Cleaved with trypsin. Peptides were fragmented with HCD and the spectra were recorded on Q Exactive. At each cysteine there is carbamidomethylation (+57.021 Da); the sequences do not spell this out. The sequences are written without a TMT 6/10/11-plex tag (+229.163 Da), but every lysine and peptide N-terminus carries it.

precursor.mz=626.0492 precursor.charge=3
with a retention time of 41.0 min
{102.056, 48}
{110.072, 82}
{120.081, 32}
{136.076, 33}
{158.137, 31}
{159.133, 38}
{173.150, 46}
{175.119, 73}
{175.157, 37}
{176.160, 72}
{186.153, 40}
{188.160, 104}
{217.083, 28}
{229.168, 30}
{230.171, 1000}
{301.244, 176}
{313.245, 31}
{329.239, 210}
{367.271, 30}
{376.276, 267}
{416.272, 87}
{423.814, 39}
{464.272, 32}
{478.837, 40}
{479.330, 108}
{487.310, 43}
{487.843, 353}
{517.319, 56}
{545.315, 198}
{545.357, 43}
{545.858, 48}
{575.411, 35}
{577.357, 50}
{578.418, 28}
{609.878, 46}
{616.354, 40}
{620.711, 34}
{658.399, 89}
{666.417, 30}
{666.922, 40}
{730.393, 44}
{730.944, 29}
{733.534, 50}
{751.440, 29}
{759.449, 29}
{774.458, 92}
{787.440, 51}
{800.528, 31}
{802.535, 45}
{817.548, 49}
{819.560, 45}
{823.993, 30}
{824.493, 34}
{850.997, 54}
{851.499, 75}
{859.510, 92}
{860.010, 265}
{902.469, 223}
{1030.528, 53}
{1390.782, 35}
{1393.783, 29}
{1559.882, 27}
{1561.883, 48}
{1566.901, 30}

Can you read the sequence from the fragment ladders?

For precursor m/z 626.0492 and charge 3+: neutral mass 1875.126 Da.

b series, N-terminal residue first, counted from a proton (1.007):
b1 329.239: +328.232 = V with the terminal +229.16
b2 416.272: +87.033 = S
b3 545.315: +129.043 = E
b4 658.399: +113.084 = L/I
b5 787.440: +129.041 = E
b6 902.469: +115.029 = D
b7 1030.528: +128.059 = Q
MH+ less water exceeds the last b ion by 827.59, corresponding to an open gap

Together the steps give VSELEDQ<827.59>, with each open stretch written as its mass. L is written for L/I.

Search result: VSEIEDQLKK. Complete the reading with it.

827.59 Da is LK(+229.16)K(+229.16), whose residues add up to 827.600.
The whole peptide comes to 1875.129 Da, against 1875.126 measured.

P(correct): 99%
Assignments: 102.056 = imm. E, 217.083 = internal SE, 230.171 = intact tag, 301.244 = a(1), 329.239 = b(1), 367.271 = y(2)^2+, 376.276 = y(1), 416.272 = b(2), 423.814 = y(3)^2+, 479.330 = y(4)-17^2+, 487.843 = y(4)^2+, 517.319 = a(3), 545.315 = b(3), 545.357 = y(5)^2+, 545.858 = y(5)^2+ M+1, 609.878 = y(6)^2+, 658.399 = b(4), 666.417 = y(7)^2+, 666.922 = y(7)^2+ M+1, 730.944 = y(8)^2+, 733.534 = y(2), 759.449 = a(5), 774.458 = y(9)^2+, 787.440 = b(5), 902.469 = b(6), 1030.528 = b(7)